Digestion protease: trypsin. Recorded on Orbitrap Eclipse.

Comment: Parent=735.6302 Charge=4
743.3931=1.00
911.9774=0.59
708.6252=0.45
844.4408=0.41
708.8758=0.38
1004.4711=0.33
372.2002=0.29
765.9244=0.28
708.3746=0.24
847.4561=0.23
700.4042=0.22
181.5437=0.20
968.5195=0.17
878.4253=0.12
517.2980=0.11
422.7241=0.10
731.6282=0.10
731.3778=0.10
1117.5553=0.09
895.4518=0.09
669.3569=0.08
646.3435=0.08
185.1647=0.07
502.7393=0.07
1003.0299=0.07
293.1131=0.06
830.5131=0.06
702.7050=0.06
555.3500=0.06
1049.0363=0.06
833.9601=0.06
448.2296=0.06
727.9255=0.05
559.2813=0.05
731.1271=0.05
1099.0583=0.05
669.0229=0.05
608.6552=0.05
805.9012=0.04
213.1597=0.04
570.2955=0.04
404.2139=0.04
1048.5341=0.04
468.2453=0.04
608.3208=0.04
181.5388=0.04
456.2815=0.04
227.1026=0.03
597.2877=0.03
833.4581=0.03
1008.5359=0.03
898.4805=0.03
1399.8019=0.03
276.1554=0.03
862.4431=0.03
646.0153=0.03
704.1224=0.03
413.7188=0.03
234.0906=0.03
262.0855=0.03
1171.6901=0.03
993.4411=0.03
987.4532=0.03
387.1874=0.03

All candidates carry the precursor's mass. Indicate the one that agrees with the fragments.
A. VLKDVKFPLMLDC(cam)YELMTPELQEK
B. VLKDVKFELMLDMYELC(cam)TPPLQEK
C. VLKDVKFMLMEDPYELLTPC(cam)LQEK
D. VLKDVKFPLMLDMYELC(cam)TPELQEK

Pick D, VLKDVKFPLMLDMYELC(cam)TPELQEK.

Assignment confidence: confident
Peaks accounted for:
276.1554 → y2
404.2139 → y3
517.2980 → y4
646.3435 → y5
743.3931 → y6
372.2002 → y6++
844.4408 → y7
422.7241 → y7++
1004.4711 → y8
502.7393 → y8++
1117.5553 → y9
559.2813 → y9++
213.1597 → b2
456.2815 → b4
555.3500 → b5
830.5131 → b7
1171.6901 → b10
1399.8019 → b12
700.4042 → b12++
765.9244 → b13++
847.4561 → b14++
911.9774 → b15++
608.3208 → b15+++
968.5195 → b16++
646.0153 → b16+++
1048.5341 → b17++
1099.0583 → b18++
387.1874 → y3-NH3
413.7188 → y7-H2O++
987.4532 → y8-NH3
185.1647 → a2
731.1271 → parent-H2O++++
731.3778 → parent-NH3++++
227.1026 → int PE
234.0906 → int C(cam)T-CO
262.0855 → int C(cam)T
293.1131 → int YE
468.2453 → int PELQ
570.2955 → int PLMLD
597.2877 → int PELQE
608.6552 → b15+++ iso1
731.6282 → parent-NH3++++ iso1
1049.0363 → b17++ iso1